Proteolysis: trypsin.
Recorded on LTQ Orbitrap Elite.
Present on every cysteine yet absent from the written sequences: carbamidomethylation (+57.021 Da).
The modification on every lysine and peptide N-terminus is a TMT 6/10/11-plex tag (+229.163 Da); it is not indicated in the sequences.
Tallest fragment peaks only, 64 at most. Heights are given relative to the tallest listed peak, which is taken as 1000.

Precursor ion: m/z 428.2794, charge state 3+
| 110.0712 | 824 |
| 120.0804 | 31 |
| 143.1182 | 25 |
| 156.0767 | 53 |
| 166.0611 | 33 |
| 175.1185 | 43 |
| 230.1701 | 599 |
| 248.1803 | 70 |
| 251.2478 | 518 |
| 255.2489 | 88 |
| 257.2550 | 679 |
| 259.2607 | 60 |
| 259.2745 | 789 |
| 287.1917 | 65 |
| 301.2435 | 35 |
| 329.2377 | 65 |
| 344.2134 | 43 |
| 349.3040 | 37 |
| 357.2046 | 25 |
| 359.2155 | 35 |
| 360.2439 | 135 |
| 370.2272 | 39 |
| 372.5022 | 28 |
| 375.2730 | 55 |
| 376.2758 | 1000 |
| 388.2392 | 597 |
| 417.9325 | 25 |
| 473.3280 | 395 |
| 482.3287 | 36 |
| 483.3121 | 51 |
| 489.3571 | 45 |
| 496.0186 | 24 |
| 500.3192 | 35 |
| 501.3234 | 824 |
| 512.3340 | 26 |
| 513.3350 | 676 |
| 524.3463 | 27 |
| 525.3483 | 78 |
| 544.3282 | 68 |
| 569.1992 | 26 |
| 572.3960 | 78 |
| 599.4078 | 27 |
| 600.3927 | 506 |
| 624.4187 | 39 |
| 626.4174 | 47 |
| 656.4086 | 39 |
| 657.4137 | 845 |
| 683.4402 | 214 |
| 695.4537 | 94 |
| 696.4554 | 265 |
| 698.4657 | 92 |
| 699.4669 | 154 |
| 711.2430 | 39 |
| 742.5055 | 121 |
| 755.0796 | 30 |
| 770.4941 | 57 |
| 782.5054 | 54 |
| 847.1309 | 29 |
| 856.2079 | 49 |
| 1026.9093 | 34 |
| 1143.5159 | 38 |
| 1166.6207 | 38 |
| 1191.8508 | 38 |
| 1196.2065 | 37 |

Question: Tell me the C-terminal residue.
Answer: Lysine [K].

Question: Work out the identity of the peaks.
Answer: y_1 (376.2758), y_2 (513.3350), y_3 (626.4174), y_4 (683.4402), y_5 (782.5054), b_1 (287.1917), b_2 (388.2392), b_3 (501.3234), b_4 (600.3927), b_5 (657.4137), b_6 (770.4941), b_2-18 (370.2272), b_3-18 (483.3121), a_2 (360.2439), a_3 (473.3280), a_4 (572.3960), a_6 (742.5055), H immonium (110.0712), intact tag (230.1701)

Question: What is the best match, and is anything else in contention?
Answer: GTIVGIHK
Probability correct: 0.99